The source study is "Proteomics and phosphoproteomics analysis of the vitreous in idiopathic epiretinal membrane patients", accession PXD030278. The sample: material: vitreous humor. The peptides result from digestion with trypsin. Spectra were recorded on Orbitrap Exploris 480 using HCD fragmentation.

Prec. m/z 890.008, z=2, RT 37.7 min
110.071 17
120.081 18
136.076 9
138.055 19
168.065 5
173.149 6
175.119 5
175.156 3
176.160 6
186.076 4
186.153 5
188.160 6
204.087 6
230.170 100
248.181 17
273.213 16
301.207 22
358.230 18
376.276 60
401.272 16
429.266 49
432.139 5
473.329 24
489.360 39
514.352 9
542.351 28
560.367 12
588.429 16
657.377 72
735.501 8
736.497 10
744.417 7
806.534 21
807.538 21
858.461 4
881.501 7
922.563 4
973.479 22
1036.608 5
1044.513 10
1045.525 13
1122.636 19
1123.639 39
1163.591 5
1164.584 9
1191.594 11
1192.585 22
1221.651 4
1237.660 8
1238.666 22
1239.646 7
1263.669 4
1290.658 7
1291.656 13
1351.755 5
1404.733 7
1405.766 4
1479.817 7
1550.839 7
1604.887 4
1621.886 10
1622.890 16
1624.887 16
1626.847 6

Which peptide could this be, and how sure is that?
[+229.1629]-AGALN[+0.9840]SNDAFVLK[+229.1629]
Certainty: 99%

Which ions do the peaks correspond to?
- 376.276: y1
- 489.360: y2
- 588.429: y3
- 735.501: y4
- 806.534: y5
- 1122.636: y8
- 1237.660: y9
- 301.207: b1
- 358.230: b2
- 429.266: b3
- 542.351: b4
- 657.377: b5
- 744.417: b6
- 973.479: b8
- 1044.513: b9
- 1191.594: b10
- 1290.658: b11
- 273.213: a1
- 401.272: a3
- 514.352: a4
- 1163.591: a10
- 881.501: p-NH3(2+)
- 432.139: int(N[+0.9840]SND)
- 120.081: F immonium
- 230.170: tag ion
- 807.538: y5 iso1
- 1045.525: b9 iso1

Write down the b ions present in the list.
b1, b2, b3, b4, b5, b6, b8, b9, b10 and b11.

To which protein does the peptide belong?
Gelsolin (GSN, P06396), residues 585 to 597 (shared; other genes: 1).

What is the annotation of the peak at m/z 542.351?
Peak at m/z 542.351, assigned b4: the first 4 residues (AGAL), charge 1+.